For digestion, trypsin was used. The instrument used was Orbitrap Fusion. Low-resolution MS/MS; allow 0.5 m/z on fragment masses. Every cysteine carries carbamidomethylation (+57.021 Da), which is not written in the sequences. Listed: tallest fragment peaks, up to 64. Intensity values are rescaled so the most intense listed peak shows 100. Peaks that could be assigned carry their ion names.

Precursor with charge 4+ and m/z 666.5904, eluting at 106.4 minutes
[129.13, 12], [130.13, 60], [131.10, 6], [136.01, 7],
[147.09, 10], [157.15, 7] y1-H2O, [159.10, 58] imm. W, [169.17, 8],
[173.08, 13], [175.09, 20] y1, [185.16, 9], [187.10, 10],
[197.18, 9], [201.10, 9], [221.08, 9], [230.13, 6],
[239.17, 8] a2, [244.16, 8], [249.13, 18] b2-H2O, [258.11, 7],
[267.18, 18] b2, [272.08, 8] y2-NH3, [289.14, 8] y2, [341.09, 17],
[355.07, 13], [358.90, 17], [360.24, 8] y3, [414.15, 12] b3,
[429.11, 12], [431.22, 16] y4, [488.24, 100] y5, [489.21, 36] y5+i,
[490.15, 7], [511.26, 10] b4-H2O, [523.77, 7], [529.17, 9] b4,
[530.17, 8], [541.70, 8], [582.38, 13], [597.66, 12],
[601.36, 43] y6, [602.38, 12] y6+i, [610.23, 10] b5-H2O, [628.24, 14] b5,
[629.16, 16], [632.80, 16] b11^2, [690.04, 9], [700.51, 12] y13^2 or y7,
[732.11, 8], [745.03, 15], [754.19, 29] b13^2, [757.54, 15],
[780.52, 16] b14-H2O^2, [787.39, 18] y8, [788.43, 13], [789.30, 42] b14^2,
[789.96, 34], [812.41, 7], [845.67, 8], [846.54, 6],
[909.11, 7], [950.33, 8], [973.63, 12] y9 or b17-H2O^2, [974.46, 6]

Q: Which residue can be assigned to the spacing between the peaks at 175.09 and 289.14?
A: Peak-to-peak difference 114.05; matches asparagine (N), residue mass 114.04.

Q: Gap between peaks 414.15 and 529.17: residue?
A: The observed gap, 115.02, agrees with the residue mass of aspartate (D), 115.03.

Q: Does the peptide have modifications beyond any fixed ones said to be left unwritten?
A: Yes, it bears oxidation on M8.

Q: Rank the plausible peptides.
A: EHFDVPAM[+15.9949]HLALEAIWSVLGAANR (confident, 99%)

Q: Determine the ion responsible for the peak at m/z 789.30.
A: For m/z 789.30, the assignment is b14^2: the first 14 residues (EHFDVPAMHLALEA), charge 2+.

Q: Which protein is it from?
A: Methionine--tRNA ligase (metG, I7FSA8), residues 402 to 425.

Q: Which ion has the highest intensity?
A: m/z 488.24 is identified as y5, representing the last 5 residues (GAANR), charge 1+.

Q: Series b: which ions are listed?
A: b2, b3, b4, b5, b11, b13 and b14.